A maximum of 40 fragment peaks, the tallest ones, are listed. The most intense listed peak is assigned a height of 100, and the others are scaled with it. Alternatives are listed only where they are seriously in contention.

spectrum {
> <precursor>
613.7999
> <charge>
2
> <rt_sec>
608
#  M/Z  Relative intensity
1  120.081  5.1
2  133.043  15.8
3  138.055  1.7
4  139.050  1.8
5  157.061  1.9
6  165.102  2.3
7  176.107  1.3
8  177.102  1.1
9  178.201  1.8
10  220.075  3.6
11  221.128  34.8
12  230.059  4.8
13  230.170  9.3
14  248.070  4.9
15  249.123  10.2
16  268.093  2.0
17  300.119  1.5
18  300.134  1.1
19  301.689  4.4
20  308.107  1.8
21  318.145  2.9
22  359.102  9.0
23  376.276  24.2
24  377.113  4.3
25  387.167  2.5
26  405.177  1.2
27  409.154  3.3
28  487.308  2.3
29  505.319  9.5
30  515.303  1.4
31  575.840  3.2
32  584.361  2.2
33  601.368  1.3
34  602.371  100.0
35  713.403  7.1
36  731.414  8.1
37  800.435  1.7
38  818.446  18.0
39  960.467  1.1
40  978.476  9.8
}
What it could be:
  TFC[Carbamidomethyl]SEPEK[TMT6plex] (0.99)
Chemical formula: C50[13C]4H84N11[15N]O18S
Monoisotopic mass: 1225.5852 Da
Mass error: +0.1 ppm
Matched intensity: 90%
Backbone bonds with an ion: 6 of 7
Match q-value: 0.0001
From protein: Ceruloplasmin (Cp, Q61147)
Position in protein: 237-244
Protein's organism: Mus musculus
Measured neutral mass: 1225.585 Da
Ions assigned:
- y1, 376.276
- y2, 505.319
- y3, 602.371
- y4, 731.414
- y5, 818.446
- y6, 978.476
- b2, 249.123
- b3, 409.154
- y2-H2O, 487.308
- y3-H2O, 584.361
- y4-H2O, 713.403
- y5-H2O, 800.435
- y6-H2O, 960.467
- a2, 221.128
- C[Carbamidomethyl]S-CO internal, 220.075
- C[Carbamidomethyl]S-H2O internal, 230.059
- C[Carbamidomethyl]S internal, 248.070
- FC[Carbamidomethyl] internal, 308.107
- C[Carbamidomethyl]SE-H2O internal, 359.102
- C[Carbamidomethyl]SE internal, 377.113
- imm. F, 120.081
- imm. C(cam), 133.043
- intact tag, 230.170

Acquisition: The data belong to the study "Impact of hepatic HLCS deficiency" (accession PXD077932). The sample derives from Mus musculus. The sample: run type: fraction series; material: liver; genotype: Hlcs floxed; time: 24 h fasted; tmt mix: eGFP-injected control and iCre-injected Hlcs liver knockout; fraction: 1. Digestion was done with trypsin. Instrument: Orbitrap Fusion Lumos; fragmentation: HCD.